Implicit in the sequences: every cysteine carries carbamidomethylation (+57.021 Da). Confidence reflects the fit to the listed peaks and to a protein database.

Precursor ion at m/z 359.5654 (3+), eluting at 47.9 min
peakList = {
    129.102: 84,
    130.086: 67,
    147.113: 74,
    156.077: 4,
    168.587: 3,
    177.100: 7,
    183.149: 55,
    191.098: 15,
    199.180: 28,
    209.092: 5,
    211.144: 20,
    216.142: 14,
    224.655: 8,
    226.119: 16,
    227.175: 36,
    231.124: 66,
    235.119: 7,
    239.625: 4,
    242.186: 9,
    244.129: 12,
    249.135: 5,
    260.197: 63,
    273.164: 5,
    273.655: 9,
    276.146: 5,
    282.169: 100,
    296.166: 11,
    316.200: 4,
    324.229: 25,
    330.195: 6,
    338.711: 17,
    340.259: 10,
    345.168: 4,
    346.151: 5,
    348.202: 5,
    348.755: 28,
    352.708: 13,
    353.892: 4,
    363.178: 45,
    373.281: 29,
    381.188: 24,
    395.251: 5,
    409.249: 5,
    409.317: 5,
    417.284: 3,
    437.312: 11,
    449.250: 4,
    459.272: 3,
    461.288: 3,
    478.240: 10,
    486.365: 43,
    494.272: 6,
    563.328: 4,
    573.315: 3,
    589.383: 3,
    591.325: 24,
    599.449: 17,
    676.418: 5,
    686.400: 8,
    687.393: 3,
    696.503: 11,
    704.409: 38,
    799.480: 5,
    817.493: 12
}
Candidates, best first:
* DKHPIIILK - near certain, 99%
Modifications: none
Formula: C51H89N13O12
Precursor error: -0.9 ppm
Taxon: Trichoplusia ni
Measured neutral mass: 1075.674 Da
Residues whose order the peaks leave open: D1-K2
Peak identities:
y1 147.113
y2 260.197
y3 373.281
y4 486.365
y5 599.449
y6 696.503
y6++ 348.755
y7++ 417.284
b2 244.129
b3 381.188
b3++ 191.098
b4 478.240
b4++ 239.625
b5 591.325
b5++ 296.166
b6 704.409
b6++ 352.708
b7 817.493
b7++ 409.249
y1-H2O 129.102
y1-NH3 130.086
y2-H2O 242.186
b2-H2O 226.119
b3-H2O 363.178
b5-H2O 573.315
b6-H2O 686.400
b7-H2O 799.480
a5 563.328
a6 676.418
prec-NH3+++ 353.892
internal PI-CO 183.149
internal II-CO 199.180
internal PI 211.144
internal II 227.175
internal HP 235.119
internal PII 324.229
internal III 340.259
internal HPI 348.202
internal PIII 437.312
internal HPII 461.288

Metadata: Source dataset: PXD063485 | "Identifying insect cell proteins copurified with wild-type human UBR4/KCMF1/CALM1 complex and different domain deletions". The sample is from Trichoplusia ni. The sample: strain: High Five cells; material: purified recombinant human UBR4/KCMF1/CALM1 complex with copurified insect proteins; extract: HisTrap affinity and size-exclusion purification. Digestion of the proteins employed Asp-N. Acquired on Orbitrap Exploris 480 with HCD.